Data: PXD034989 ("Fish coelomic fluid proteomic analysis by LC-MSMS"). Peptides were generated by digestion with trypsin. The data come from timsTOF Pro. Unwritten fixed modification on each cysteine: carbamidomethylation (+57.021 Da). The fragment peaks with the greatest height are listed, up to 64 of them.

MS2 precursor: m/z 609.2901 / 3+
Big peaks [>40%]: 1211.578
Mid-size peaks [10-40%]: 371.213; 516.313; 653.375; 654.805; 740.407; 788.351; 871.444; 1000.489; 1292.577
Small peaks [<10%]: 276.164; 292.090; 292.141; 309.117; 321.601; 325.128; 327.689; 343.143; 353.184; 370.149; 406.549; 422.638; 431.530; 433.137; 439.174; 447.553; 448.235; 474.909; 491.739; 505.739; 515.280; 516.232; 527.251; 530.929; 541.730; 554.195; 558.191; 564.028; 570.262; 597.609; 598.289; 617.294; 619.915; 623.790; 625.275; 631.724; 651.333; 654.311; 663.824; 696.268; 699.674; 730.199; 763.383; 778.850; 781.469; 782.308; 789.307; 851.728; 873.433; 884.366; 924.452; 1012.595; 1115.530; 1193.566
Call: LNSWNPNEMSHLVER (prob. 90%)
PTMs: none | Elemental formula: C78H120N24O25S | Precursor error: -5.1 ppm | Share of listed intensity explained: 38% | Backbone bonds with an ion: 6 of 14 | Measured neutral mass: 1824.848 Da
Peak labels: y10 1211.578; y5 653.375; y7 871.444; y8 1000.489; y4 516.313; y6 740.407; y11-NH3(2+) 654.805; y11-H2O(2+) 654.311; y10-H2O 1193.566; y8-H2O(2+) 491.739